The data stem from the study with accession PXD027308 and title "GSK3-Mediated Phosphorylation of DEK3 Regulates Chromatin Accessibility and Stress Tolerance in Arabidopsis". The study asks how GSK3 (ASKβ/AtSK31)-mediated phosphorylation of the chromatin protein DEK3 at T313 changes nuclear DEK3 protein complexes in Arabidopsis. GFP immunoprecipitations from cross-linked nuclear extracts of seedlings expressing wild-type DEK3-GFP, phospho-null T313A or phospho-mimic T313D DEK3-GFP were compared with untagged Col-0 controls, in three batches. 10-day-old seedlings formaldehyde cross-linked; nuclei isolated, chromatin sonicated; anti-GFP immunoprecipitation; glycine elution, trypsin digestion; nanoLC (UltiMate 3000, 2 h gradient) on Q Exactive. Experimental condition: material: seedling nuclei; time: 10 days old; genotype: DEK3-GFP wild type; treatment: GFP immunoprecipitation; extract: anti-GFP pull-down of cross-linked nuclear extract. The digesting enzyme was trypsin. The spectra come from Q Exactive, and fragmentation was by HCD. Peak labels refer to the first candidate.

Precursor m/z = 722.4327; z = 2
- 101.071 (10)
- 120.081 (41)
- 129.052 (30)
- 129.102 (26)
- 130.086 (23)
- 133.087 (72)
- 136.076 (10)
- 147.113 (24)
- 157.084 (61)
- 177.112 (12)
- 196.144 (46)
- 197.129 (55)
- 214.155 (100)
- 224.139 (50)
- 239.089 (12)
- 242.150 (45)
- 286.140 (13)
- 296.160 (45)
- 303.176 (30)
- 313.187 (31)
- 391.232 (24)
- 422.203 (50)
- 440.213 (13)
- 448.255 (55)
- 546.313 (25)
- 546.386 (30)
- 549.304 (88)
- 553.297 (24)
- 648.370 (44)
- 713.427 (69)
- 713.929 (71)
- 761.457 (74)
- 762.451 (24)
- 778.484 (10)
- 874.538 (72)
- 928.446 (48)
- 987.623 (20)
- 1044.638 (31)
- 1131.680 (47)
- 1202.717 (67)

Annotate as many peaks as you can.
y1 +K at 147.113, y3 +PF at 391.232, y4 +G at 448.255, y5 +T at 549.304, y6 +V at 648.370, y7 +L at 761.457, y8 +L at 874.538, y9 +L at 987.623, y10 +G at 1044.638, y11 +S at 1131.680, y12 +A at 1202.717, b2 +QL at 242.150, b3 +A at 313.187, y1-18 at 129.102, y1-17 at 130.086, b2-18 at 224.139, b3-17 at 296.160, b5-17 at 440.213, b6-17 at 553.297, b8-18 at 778.484, a1 at 101.071, a2 at 214.155, precursor-18^2 at 713.427, immonium F at 120.081, precursor-18^2 isotope at 713.929

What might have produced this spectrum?
QLASGLLLVTGPFK - 0.99

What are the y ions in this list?
y1, y3, y4, y5, y6, y7, y8, y9, y10, y11 and y12.

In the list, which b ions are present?
b2 and b3.

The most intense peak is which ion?
m/z: 214.155 | Ion: a2 | Description: the first 2 residues (QL), charge 1+, minus CO

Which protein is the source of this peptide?
Large ribosomal subunit protein eL6y (RPL6B, Q9C9C6), residues 112 to 125 (other genes whose proteins hold it: 5).